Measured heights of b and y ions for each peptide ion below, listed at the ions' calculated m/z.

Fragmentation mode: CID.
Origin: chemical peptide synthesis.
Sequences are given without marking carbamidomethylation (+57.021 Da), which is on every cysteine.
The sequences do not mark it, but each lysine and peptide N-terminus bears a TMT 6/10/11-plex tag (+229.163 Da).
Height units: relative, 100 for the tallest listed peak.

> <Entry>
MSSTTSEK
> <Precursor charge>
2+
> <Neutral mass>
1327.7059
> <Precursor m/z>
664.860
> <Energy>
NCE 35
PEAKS
347.2027;1 "y(4)++", 361.2107;52 "b(1)", 376.2757;97 "y(1)", 397.7265;5 "y(5)++", 441.2425;3 "y(6)++"
448.2427;28 "b(2)", 484.7585;11 "y(7)++", 505.3183;65 "y(2)", 535.2748;29 "b(3)", 592.3503;48 "y(3)"
636.3224;60 "b(4)", 693.3980;38 "y(4)", 737.3701;23 "b(5)", 794.4457;44 "y(5)", 824.4022;34 "b(6)"
881.4777;39 "y(6)", 953.4447;67 "b(7)", 968.5098;100 "y(7)"
//

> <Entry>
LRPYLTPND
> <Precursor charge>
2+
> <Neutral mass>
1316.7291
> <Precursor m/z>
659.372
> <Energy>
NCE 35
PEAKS
248.0877;7 "y(2)", 343.2543;6 "b(1)", 345.1405;53 "y(3)", 380.2394;3 "b(4)++", 436.7814;7 "b(5)++"
446.1881;15 "y(4)", 487.3052;36 "b(6)++", 488.2484;5 "y(8)++", 499.3554;13 "b(2)", 535.8316;8 "b(7)++"
559.2722;4 "y(5)", 592.8531;100 "b(8)++", 596.4081;3 "b(3)", 759.4715;6 "b(4)", 819.3883;8 "y(7)"
872.5555;27 "b(5)", 973.6032;86 "b(6)", 975.4894;19 "y(8)"
//

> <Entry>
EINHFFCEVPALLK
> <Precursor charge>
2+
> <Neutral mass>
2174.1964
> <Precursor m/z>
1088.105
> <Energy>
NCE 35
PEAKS
359.2128;14 "b(1)", 376.2757;38 "y(1)", 472.2969;16 "b(2)", 489.3598;21 "y(2)", 586.3398;31 "b(3)"
589.2867;1 "b(7)++", 602.4438;16 "y(3)", 653.3755;6 "y(9)++", 673.4810;13 "y(4)", 703.3422;9 "b(9)++"
723.3987;26 "b(4)", 726.9097;2 "y(10)++", 770.5338;100 "y(5)", 787.3871;2 "b(11)++", 795.4392;3 "y(11)++"
843.9292;32 "b(12)++", 852.4607;8 "y(12)++", 869.6022;56 "y(6)", 870.4671;42 "b(5)", 900.4713;6 "b(13)++"
909.0027;7 "y(13)++", 998.6448;21 "y(7)", 1017.5355;29 "b(6)", 1158.6754;19 "y(8)", 1177.5662;3 "b(7)"
1305.7438;27 "y(9)", 1306.6088;54 "b(8)", 1405.6772;47 "b(9)", 1452.8123;23 "y(10)", 1573.7671;10 "b(11)"
1589.8711;14 "y(11)", 1686.8511;7 "b(12)", 1703.9141;6 "y(12)", 1799.9352;11 "b(13)", 1816.9982;4 "y(13)"
//